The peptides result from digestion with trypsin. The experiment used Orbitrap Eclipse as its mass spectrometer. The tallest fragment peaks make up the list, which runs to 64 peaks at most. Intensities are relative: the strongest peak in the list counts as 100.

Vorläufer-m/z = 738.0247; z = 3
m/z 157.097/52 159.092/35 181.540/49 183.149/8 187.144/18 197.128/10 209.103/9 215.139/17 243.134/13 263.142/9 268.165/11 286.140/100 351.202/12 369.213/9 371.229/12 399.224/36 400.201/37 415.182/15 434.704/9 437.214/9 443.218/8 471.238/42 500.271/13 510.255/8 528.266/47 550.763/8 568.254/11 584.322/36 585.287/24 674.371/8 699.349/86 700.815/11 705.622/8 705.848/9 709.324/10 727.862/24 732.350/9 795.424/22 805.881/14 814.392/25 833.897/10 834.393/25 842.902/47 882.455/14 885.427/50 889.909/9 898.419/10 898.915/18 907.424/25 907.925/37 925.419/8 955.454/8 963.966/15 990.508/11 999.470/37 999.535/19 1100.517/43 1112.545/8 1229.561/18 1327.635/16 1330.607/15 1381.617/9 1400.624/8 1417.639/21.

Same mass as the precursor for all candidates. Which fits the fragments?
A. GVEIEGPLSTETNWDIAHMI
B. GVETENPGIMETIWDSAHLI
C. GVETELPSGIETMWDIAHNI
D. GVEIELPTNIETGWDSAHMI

A. Matched ions (b and y): 27 for A, 3 for B, 8 for C and 10 for D.

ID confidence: 99%
Annotation: 157.097 b2; 159.092 imm W; 209.103 AH internal; 215.139 EI-28 internal; 243.134 EI internal; 263.142 y2; 268.165 GPL internal; 286.140 b3; 371.229 a4; 399.224 b4; 400.201 y3; 437.214 DIAH internal; 443.218 y7^2+; 471.238 y4; 500.271 a5; 510.255 b5-18; 528.266 b5; 550.763 y9^2+; 584.322 y5; 585.287 b6; 699.349 y6; 700.815 y12-17^2+; 709.324 y12^2+; 732.350 parent-17^3+; 795.424 b8; 805.881 y14-17^2+; 814.392 y14^2+; 833.897 y15-18^2+; 834.393 y15-17^2+; 842.902 y15^2+; 882.455 b9; 885.427 y7; 898.419 y16-18^2+; 898.915 y16-17^2+; 907.424 y16^2+; 907.925 y16^2+ M+1; 955.454 y17-17^2+; 963.966 y17^2+; 999.470 y8; 1100.517 y9; 1112.545 b11; 1229.561 y10; 1327.635 b13; 1330.607 y11; 1400.624 y12-17; 1417.639 y12